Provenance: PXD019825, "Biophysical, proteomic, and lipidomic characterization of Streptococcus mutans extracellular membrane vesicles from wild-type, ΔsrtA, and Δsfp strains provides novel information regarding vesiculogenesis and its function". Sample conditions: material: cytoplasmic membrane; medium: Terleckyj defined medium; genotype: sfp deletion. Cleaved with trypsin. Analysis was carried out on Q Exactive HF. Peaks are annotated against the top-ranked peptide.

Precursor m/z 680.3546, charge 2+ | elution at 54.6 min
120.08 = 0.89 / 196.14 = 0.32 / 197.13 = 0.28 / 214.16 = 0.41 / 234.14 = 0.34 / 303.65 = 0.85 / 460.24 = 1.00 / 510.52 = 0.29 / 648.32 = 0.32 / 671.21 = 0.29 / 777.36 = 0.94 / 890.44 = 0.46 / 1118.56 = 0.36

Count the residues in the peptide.
It contains 12 residues.

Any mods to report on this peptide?
No modification to report.

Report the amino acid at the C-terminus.
Lysine, symbol K.

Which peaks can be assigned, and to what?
[(214.16, "a2"), (234.14, "y2"), (460.24, "y4"), (648.32, "y6"), (777.36, "y7"), (890.44, "y8"), (1118.56, "y10")]

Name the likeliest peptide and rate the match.
1. QIDLLETSPESK (99%)